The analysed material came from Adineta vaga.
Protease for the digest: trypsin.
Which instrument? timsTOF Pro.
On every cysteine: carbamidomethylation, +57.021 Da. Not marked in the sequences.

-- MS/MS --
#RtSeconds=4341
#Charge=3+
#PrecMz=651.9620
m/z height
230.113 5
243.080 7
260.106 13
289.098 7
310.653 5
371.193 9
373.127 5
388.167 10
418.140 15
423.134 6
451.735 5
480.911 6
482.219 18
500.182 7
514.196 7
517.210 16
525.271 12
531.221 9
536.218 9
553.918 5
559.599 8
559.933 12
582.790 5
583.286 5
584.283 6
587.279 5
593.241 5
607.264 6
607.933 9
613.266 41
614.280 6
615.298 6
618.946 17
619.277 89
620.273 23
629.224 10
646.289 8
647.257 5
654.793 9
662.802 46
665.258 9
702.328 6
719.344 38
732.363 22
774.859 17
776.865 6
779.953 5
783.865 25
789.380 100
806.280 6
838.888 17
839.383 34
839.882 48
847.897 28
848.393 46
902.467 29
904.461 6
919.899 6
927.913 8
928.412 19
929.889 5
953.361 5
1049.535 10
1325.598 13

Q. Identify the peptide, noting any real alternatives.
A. VCQELCDFLGIHCFR [99%]

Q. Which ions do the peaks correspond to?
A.
y3+ +CFR	482.219
y4+ +H	619.277
y5+ +I	732.363
y6+ +G	789.380
y7+ +L	902.467
y7++	451.735
y8+ +F	1049.535
y8++	525.271
y9++ +D	582.790
y10++ +C	662.802
y11++ +L	719.344
y12++ +E	783.865
y13++ +Q	847.897
y14++ +C	927.913
y14+++	618.946
b2+ +VC	260.106
b3+ +Q	388.167
b4+ +E	517.210
y12-H2O++	774.859
y13-H2O++	838.888
y13-NH3++	839.383
b4-NH3+	500.182
b5-NH3+	613.266
precursor-NH3+++	646.289
int(CQ)	289.098
int(QEL)	371.193
int(CQE)	418.140
int(CDF)	423.134
int(CQEL)	531.221
int(LCDF)	536.218
y13-NH3++ M+1	839.882
y13++ M+1	848.393